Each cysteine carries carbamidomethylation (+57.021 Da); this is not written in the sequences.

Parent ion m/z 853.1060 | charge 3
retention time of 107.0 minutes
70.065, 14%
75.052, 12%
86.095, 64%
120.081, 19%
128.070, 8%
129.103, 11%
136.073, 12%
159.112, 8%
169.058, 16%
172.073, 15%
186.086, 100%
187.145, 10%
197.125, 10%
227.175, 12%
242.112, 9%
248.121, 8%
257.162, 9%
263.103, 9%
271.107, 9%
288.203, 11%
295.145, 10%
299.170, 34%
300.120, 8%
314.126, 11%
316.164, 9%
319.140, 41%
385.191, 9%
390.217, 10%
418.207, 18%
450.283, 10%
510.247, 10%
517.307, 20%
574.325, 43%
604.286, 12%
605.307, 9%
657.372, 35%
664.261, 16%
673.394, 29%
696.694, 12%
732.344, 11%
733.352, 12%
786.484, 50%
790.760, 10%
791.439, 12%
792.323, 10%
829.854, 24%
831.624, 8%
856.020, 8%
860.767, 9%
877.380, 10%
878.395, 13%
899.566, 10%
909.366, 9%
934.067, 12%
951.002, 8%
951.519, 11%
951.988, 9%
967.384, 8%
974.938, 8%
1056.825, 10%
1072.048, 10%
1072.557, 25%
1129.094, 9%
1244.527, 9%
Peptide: GNFVWQSFDYPTDTLLVGQTLR - 90%
Modified residues: none; Elemental formula: C118H173N29O35; Calculated mass: 2556.2649 Da; Error: +12.2 ppm; Explained intensity: 53%; Observed mass: 2556.296 Da; Residues the ladder does not order: G1-N2, S7-Y10, P11-T14, Q19-T20, L21-R22
Peaks accounted for: 70.065 [immonium P]; 86.095 [immonium L/I]; 120.081 [immonium F]; 136.073 [immonium Y]; 172.073 [b2]; 186.086 [GQ internal]; 227.175 [LL internal]; 263.103 [FD internal]; 288.203 [y2]; 319.140 [b3]; 418.207 [b4]; 450.283 [y8 2+]; 517.307 [y4]; 574.325 [y5]; 604.286 [b5]; 657.372 [y12 2+]; 673.394 [y6]; 732.344 [b6]; 786.484 [y7]; 899.566 [y8]; 1244.527 [b10]

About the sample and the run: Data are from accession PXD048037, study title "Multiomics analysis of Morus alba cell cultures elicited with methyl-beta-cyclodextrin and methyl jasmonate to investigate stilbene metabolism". The biological source of the sample is Morus alba. Experimental condition: material: suspension culture cells; extract: total protein, phenol extraction, tryptic digest. The protein sample was treated with trypsin for digestion. Data were collected with CID fragmentation on 6550 iFunnel Q-TOF LC/MS.